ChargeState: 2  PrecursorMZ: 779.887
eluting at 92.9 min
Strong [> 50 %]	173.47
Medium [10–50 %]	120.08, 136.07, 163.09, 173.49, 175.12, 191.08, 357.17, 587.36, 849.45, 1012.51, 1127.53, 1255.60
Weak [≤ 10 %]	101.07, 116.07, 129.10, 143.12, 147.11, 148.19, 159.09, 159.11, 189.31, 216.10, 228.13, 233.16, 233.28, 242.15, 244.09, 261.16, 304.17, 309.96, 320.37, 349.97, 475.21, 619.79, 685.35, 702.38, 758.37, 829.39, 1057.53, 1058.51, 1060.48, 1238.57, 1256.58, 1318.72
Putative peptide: [+43.0058]-FLQDYFDGNLKR
Conf.: 0.85
Alternative assignments: none of these 0.15
Modified residues: carbamylation on the N-terminus; Molecular formula: C71H103N19O21; Intensity explained: 51%; Bonds covered: 8 of 11; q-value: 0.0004; Measured neutral mass: 1557.759 Da
What each peak is: imm(Q) at 101.07; imm(F) at 120.08; imm(Y) at 136.07; a1 at 163.09; y1 at 175.12; b1 at 191.08; int. QD-28 at 216.10; int. NL at 228.13; int. LQ at 242.15; int. QD at 244.09; b2 at 304.17; int. LQD at 357.17; y5 at 587.36; y10-17^2 at 619.79; y6-17 at 685.35; y6 at 702.38; y7 at 849.45; y8 at 1012.51; y9 at 1127.53; y10-17 at 1238.57; y10 at 1255.60

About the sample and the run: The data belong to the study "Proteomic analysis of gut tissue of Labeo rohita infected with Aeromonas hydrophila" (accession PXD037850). This one is from Labeo rohita. Conditions of this sample: material: intestine tissue; treatment: vehicle (PBS injection); time: 48 hours post infection. Cleavage enzyme: trypsin. Precursors were fragmented using HCD; instrument: Orbitrap Fusion.